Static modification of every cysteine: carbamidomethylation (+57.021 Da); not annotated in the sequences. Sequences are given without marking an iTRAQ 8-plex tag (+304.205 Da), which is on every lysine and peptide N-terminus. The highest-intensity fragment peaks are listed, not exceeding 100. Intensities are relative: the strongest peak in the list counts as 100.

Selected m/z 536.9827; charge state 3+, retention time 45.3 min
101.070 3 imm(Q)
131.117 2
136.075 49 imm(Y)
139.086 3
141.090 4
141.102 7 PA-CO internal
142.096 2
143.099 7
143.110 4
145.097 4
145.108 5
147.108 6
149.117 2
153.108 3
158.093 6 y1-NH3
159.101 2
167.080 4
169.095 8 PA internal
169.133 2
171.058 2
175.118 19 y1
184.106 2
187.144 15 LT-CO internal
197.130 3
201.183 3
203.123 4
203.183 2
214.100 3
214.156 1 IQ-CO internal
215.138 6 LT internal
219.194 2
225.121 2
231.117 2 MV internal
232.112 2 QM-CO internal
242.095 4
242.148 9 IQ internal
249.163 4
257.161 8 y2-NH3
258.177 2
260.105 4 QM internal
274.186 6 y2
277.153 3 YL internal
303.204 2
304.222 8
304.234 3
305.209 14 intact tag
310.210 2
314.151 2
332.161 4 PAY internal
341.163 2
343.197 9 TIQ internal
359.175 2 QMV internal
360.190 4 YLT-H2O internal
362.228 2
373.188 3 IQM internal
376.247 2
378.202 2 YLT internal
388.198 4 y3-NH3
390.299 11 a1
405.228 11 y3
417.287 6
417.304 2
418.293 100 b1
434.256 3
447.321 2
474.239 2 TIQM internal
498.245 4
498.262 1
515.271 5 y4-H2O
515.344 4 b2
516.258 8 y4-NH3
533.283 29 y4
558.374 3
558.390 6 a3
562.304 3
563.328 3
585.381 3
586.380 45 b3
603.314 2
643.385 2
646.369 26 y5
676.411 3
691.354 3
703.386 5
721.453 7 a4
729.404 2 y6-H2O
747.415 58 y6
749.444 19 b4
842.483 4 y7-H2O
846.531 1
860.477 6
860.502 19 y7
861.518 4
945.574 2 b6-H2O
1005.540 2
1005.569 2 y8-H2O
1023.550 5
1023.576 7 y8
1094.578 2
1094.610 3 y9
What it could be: {"LPAYLTIQMVR": "near certain"}
Formula: C67[13C]7H125N18[15N]O18S; Calculated monoisotopic mass: 1607.9376 Da; Mass error: -7.0 ppm; Matched intensity: 77%; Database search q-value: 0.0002; Order not fixed by the main ion series: none

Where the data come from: This one is from Mus musculus. Sample details: material: cultured fibroblast cells; time: 24 h treatment; medium: DMEM with 10% fetal bovine serum; mixed in run: normal NIH-3T3 and Ras-transformed NIH-3T3 cells treated with vehicle (DMSO), geldanamycin, PU-H71 or pochoxime A. Digestion enzyme: trypsin. The instrument used was TripleTOF 5600.